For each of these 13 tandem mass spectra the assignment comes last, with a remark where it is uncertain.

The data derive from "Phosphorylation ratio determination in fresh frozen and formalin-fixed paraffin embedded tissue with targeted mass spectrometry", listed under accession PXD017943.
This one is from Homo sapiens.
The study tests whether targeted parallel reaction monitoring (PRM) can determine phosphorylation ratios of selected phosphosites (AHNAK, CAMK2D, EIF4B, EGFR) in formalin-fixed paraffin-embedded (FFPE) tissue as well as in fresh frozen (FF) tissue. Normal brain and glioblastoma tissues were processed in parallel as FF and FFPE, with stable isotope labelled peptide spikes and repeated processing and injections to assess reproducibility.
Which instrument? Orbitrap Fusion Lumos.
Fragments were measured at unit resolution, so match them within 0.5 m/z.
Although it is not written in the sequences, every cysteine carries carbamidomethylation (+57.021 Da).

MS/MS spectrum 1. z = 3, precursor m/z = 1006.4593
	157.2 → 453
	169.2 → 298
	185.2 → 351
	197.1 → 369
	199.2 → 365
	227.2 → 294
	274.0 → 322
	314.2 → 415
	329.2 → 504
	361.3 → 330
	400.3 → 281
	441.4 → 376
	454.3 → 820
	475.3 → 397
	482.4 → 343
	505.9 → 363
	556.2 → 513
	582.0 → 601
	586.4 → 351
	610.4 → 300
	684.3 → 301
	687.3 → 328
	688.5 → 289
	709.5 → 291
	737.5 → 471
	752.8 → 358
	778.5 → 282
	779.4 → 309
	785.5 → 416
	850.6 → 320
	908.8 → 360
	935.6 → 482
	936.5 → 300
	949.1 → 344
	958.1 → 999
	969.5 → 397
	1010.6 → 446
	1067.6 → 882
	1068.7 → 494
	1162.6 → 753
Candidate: no peptide assigned

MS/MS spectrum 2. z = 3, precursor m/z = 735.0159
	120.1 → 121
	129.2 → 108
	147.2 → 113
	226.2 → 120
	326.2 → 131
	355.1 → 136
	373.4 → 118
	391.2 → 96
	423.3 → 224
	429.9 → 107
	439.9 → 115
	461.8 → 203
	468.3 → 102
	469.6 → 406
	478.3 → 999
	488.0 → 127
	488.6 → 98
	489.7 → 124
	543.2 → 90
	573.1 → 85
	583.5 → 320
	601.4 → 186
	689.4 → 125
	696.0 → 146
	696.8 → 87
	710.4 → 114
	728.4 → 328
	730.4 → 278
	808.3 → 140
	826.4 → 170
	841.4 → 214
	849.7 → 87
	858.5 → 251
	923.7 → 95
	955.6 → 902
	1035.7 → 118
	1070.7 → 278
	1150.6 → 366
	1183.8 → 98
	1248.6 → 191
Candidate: GDS[+79.9663]FTHTPPLDPQELDILK (possible, 50%); else GDSFT[+79.9663]HTPPLDPQELDILK (unlikely, 30%); else GDSFTHT[+79.9663]PPLDPQELDILK (unlikely, 20%)
The fragments leave the site open.
Assignments for the leading candidate: [(478.3, "y8²⁺"), (955.6, "y8"), (1150.6, "b11-H3PO4"), (728.4, "b7-H3PO4 or b13-H2O²⁺"), (583.5, "y5-H2O or y10-H2O²⁺"), (730.4, "y6"), (1070.7, "y9"), (858.5, "y7 or b15²⁺"), (461.8, "b9-H3PO4²⁺"), (1248.6, "b11"), (601.4, "y5"), (826.4, "b7"), (808.3, "b7-H2O or y14²⁺"), (689.4, "y12²⁺"), (120.1, "imm(F)"), (1035.7, "b10-H3PO4"), (373.4, "y3"), (147.2, "y1"), (129.2, "y1-H2O"), (429.9, "y7²⁺"), (1183.8, "y10"), (923.7, "b17-H3PO4²⁺ or y16-H2O²⁺"), (573.1, "y15³⁺")]

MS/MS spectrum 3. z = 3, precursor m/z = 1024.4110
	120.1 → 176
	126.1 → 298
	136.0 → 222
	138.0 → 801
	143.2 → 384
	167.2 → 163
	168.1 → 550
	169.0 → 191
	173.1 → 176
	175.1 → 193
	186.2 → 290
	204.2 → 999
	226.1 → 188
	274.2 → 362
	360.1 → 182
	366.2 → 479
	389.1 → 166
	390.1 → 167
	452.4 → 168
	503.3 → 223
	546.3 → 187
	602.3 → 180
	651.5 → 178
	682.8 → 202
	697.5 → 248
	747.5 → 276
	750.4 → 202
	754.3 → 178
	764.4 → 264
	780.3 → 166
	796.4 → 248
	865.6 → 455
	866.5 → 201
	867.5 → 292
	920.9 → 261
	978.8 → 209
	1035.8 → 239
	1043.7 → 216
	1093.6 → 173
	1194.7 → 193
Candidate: not identified

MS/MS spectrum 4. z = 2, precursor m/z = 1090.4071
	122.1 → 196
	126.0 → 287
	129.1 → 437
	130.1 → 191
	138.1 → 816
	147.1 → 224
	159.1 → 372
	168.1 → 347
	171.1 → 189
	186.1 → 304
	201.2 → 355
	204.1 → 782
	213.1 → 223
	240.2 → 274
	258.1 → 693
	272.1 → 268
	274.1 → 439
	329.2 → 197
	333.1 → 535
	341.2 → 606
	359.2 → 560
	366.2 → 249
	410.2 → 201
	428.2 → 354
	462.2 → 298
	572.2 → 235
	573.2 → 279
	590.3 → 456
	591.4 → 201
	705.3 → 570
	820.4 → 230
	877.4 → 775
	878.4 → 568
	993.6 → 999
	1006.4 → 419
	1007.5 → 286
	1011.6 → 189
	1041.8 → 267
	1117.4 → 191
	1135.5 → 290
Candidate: TGVTSTS[+79.9663]DSEEEGDDQEGEK (unlikely, 30%); else TGVTS[+79.9663]TSDSEEEGDDQEGEK (unlikely, 25%); else TGVTST[+79.9663]SDSEEEGDDQEGEK (unlikely, 20%); else TGVTSTSDS[+79.9663]EEEGDDQEGEK (unlikely, 15%)
The fragments leave the site open.
Assignments for the leading candidate: [(877.4, "y8"), (258.1, "b3"), (341.2, "b4-H2O"), (705.3, "y6"), (359.2, "b4"), (333.1, "y3"), (590.3, "y5"), (129.1, "y1-H2O"), (1006.4, "y9"), (159.1, "b2"), (428.2, "b5-H2O"), (462.2, "y4"), (1135.5, "y10"), (1007.5, "y9 isotope"), (573.2, "y5-NH3"), (240.2, "b3-H2O"), (1041.8, "precursor-H3PO4²⁺"), (572.2, "y5-H2O"), (820.4, "y7"), (147.1, "y1"), (591.4, "y5 isotope"), (1117.4, "y10-H2O"), (1011.6, "y18²⁺")]

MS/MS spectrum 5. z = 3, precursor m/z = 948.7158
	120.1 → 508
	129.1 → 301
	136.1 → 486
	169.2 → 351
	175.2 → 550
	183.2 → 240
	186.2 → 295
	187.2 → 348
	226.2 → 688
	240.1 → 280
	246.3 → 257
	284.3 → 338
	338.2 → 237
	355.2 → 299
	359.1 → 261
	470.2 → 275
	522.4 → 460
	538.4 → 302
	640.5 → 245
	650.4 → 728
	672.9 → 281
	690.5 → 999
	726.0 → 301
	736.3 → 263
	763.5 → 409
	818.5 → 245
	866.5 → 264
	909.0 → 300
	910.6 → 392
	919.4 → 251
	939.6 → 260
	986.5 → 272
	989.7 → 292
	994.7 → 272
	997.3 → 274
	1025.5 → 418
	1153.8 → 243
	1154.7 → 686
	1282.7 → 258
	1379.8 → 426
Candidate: AAS[+79.9663]ES[+79.9663]TEQEEGDAPQEDFIQYIAR (possible, 45%); else AASES[+79.9663]T[+79.9663]EQEEGDAPQEDFIQYIAR (unlikely, 30%); else AAS[+79.9663]EST[+79.9663]EQEEGDAPQEDFIQYIAR (unlikely, 25%)
The fragments leave the site open.
Assignments for the leading candidate: [(690.5, "y11²⁺"), (650.4, "y5"), (1154.7, "y9"), (175.2, "y1"), (120.1, "imm(F)"), (136.1, "imm(Y)"), (522.4, "y4"), (1379.8, "y11"), (1025.5, "y8"), (763.5, "y6"), (910.6, "y7"), (726.0, "y12²⁺"), (866.5, "b8-H3PO4"), (1282.7, "y10"), (246.3, "y2"), (640.5, "b11²⁺")]

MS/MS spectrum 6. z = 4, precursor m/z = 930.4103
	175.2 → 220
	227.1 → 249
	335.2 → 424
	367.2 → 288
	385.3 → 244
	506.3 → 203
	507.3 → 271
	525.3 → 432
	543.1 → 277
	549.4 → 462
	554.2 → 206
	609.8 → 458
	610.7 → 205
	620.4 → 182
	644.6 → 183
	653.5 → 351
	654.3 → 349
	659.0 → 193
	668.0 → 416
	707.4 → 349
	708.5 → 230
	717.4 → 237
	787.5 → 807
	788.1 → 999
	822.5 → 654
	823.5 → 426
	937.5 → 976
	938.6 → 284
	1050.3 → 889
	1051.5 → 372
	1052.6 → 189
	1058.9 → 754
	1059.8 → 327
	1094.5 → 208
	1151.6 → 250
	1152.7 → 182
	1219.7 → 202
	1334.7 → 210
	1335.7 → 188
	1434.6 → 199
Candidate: no confident match

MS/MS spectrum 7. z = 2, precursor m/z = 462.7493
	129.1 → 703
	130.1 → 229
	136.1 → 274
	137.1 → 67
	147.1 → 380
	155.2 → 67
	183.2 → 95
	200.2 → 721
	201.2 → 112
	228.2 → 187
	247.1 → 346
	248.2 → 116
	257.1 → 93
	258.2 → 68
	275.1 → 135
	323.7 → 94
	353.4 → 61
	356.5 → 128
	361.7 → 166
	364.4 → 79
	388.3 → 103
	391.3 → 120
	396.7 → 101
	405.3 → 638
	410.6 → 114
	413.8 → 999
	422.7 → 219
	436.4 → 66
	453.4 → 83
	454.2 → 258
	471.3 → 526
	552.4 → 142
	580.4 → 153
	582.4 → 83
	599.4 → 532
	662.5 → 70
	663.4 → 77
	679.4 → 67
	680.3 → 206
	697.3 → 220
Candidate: NLKT[+79.9663]LQK (probable, 90%)
Assignments: [(413.8, "precursor-H3PO4²⁺"), (200.2, "a2"), (129.1, "y1-H2O"), (599.4, "y5-H3PO4"), (471.3, "y4-H3PO4"), (147.1, "y1"), (697.3, "y5"), (680.3, "y5-NH3 or b6-H3PO4"), (228.2, "b2"), (552.4, "b5-H3PO4"), (275.1, "y2"), (388.3, "y3"), (257.1, "y2-H2O"), (679.4, "y5-H2O")]

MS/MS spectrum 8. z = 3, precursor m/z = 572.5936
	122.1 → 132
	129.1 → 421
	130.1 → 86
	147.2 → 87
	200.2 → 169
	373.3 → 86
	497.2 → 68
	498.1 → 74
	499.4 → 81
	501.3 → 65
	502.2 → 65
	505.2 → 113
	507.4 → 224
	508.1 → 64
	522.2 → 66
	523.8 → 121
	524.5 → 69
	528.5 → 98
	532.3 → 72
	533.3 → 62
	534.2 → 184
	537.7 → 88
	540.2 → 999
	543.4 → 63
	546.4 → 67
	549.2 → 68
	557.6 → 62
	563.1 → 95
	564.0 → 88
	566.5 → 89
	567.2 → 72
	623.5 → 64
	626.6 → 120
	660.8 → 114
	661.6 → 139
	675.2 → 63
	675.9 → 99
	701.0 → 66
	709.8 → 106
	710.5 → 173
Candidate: no peptide assigned

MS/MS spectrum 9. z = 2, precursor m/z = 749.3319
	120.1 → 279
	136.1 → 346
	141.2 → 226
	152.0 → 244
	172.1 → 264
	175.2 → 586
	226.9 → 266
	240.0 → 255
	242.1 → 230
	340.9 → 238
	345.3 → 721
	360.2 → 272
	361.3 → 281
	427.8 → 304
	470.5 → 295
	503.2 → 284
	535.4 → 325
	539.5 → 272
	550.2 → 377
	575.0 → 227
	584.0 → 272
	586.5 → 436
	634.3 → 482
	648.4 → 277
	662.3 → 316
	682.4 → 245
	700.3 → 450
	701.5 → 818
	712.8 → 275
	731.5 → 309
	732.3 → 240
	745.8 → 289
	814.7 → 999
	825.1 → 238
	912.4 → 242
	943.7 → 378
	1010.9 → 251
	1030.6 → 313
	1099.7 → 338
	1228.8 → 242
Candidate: NGES[+79.9663]SELDLQGIR (probable, 90%); else NGESS[+79.9663]ELDLQGIR (unlikely, 10%)
The fragments leave the site open.
Assignments for the leading candidate: [(814.7, "y7"), (701.5, "y6"), (345.3, "y3"), (175.2, "y1"), (700.3, "precursor-H3PO4²⁺"), (586.5, "y5"), (943.7, "y8"), (1099.7, "y10-H3PO4"), (1030.6, "y9"), (172.1, "b2"), (1228.8, "y11-H3PO4"), (912.4, "b8")]

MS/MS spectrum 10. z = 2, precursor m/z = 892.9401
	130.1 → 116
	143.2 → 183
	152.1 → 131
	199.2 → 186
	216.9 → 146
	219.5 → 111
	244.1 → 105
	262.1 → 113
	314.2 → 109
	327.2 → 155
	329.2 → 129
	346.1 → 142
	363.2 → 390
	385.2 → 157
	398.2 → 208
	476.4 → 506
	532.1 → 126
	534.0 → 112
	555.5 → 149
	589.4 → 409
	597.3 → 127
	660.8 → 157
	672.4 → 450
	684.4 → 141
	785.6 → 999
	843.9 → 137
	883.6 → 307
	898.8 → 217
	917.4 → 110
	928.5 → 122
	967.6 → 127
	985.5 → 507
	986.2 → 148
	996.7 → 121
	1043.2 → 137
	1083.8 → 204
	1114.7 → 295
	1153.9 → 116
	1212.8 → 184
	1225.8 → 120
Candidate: GLGTDEESILT[+79.9663]LLTSR (confident, 99%)
Assignments: [(785.6, "y7-H3PO4"), (985.5, "y9-H3PO4"), (476.4, "y4"), (672.4, "y6-H3PO4"), (589.4, "y5"), (363.2, "y3"), (883.6, "y7"), (1114.7, "y10-H3PO4"), (898.8, "y8-H3PO4"), (1083.8, "y9"), (1212.8, "y10"), (143.2, "a2"), (684.4, "b7-H2O"), (329.2, "b4"), (996.7, "y8"), (262.1, "y2"), (244.1, "y2-H2O")]

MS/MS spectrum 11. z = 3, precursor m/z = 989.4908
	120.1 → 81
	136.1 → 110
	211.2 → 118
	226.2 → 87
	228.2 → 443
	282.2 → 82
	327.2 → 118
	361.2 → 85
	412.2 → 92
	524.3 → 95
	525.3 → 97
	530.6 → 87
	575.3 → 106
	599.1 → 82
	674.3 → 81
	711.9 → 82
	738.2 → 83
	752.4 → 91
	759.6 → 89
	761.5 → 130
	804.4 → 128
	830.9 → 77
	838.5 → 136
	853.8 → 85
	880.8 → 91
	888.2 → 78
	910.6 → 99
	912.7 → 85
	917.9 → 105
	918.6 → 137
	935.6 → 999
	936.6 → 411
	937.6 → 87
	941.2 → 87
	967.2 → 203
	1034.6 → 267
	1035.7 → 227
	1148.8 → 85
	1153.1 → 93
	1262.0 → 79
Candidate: unidentified

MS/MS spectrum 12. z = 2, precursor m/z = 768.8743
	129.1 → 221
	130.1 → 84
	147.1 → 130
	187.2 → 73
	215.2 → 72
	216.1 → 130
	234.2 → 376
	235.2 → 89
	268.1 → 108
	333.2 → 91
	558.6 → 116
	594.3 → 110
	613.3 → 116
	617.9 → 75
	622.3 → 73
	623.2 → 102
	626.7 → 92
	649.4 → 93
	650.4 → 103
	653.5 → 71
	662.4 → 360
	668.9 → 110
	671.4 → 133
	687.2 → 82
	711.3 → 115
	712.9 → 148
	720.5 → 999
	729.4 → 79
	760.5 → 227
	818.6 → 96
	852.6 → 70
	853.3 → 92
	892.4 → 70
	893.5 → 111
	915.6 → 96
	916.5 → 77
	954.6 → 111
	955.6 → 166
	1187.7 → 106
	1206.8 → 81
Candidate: ITAAQHSVTGS[+79.9663]AVSK (possible, 45%); else ITAAQHS[+79.9663]VTGSAVSK (unlikely, 35%); else ITAAQHSVT[+79.9663]GSAVSK (unlikely, 15%)
The fragments leave the site open.
Assignments for the leading candidate: [(234.2, "y2"), (129.1, "y1-H2O"), (216.1, "y2-H2O"), (147.1, "y1"), (711.3, "y7-H2O"), (954.6, "y10-H3PO4"), (594.3, "a6"), (268.1, "b3-H2O"), (915.6, "y9"), (626.7, "y12²⁺"), (333.2, "y3"), (729.4, "y7"), (187.2, "a2"), (622.3, "b6"), (215.2, "b2"), (892.4, "b9-NH3")]

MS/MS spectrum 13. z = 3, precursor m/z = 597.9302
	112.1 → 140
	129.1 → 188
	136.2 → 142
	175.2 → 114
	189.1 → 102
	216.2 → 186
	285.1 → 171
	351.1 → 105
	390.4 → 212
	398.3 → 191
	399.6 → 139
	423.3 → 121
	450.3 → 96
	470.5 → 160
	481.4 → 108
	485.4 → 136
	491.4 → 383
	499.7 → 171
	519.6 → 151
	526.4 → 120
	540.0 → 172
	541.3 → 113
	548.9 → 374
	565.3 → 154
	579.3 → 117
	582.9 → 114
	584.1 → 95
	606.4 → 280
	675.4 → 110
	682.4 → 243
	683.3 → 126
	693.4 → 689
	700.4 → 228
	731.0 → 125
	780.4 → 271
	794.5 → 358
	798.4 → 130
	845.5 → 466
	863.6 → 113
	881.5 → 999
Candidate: SQS[+79.9663]LTNSLSTSDTSQR (likely, 80%); else S[+79.9663]QSLTNSLSTSDTSQR (unlikely, 15%)
The fragments leave the site open.
Assignments for the leading candidate: [(881.5, "y8"), (693.4, "y6"), (491.4, "y4"), (794.5, "y7"), (606.4, "y5"), (700.4, "b7-H3PO4"), (390.4, "y3"), (398.3, "b4-H3PO4"), (216.2, "b2"), (499.7, "b9²⁺"), (798.4, "b7"), (579.3, "b5-H2O"), (175.2, "y1"), (541.3, "y10²⁺ or b10-H2O²⁺"), (675.4, "y6-H2O")]